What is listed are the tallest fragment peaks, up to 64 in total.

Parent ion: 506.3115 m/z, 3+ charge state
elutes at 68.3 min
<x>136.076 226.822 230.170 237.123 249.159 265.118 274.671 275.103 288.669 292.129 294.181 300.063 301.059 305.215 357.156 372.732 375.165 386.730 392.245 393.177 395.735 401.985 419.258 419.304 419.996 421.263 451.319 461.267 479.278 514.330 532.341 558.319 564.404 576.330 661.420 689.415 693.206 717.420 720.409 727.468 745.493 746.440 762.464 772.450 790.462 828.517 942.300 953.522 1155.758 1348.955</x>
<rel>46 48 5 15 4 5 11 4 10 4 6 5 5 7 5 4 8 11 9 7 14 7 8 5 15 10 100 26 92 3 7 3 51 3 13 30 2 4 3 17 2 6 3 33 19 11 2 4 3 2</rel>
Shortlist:
1) (+304.21)-SSPITYLK(+304.21): 99%
Modified residues: a TMTpro tag on the N-terminus and a TMTpro tag on K8 | Theoretical neutral mass: 1515.9158 Da | Bond coverage: 7 of 7 | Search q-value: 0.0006 | Source protein: UvrABC system protein A (uvrA, Q6MRC9) | Taxon: Bdellovibrio bacteriovorus | Observed mass: 1515.913 Da
Annotation: 136.076 (Y immonium), 237.123 (internal TY-CO), 265.118 (internal TY), 305.215 (intact tag), 392.245 (b1), 451.319 (y1), 461.267 (b2-H2O), 479.278 (b2), 558.319 (b3-H2O), 564.404 (y2), 576.330 (b3), 661.420 (a4), 689.415 (b4), 727.468 (y3), 762.464 (a5), 772.450 (b5-H2O), 790.462 (b5), 828.517 (y4), 953.522 (b6)

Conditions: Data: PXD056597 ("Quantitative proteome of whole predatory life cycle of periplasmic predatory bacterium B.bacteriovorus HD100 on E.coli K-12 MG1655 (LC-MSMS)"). The biological source of the sample is Bdellovibrio bacteriovorus HD100. Sample conditions: strain: HD100 and K-12 MG1655; material: cell pellet; genotype: wild type; medium: Ca/HEPES buffer. Proteins were digested with trypsin. Spectrometer: Orbitrap Fusion Lumos.